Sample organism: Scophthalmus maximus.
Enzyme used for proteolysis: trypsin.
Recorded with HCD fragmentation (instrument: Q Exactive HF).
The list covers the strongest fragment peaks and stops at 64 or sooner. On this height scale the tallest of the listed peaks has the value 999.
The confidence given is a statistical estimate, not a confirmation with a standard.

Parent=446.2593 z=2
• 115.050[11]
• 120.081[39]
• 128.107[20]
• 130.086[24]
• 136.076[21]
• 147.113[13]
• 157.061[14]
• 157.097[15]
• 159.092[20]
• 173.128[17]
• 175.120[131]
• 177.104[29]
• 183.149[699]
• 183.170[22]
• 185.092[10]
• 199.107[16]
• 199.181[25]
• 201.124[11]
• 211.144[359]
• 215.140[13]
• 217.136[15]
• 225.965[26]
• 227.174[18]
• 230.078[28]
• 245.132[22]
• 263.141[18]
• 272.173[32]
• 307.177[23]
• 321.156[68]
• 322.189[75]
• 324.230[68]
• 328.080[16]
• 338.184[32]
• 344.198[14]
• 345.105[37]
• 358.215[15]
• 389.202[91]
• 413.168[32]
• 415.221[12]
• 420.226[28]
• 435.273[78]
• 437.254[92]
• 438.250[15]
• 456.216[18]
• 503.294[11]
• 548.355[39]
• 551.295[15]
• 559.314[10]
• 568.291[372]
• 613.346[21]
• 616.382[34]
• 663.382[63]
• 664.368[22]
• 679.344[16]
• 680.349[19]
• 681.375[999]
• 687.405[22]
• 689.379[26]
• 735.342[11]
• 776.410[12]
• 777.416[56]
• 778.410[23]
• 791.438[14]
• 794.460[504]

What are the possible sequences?
PLLMVYR
Est. probability: 0.99

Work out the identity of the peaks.
136.076: Y immonium, 175.120: y1, 183.149: a2, 199.181: internal LL-CO, 211.144: b2, 217.136: internal LM-CO, 227.174: internal LL, 245.132: internal LM, 263.141: internal VY, 321.156: y2-NH3, 324.230: b3, 338.184: y2, 358.215: internal LLM, 420.226: y3-NH3, 437.254: y3, 568.291: y4, 681.375: y5, 794.460: y6

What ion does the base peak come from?
It is y5 at m/z 681.375: the last 5 residues (LMVYR), charge 1+.

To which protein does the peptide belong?
Interferon-inducible protein 56 (SMAX5B_009253, A0A2U9C444), residues 281 to 287 (not unique: other genes encoding it, 3).

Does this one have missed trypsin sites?
Count: 0.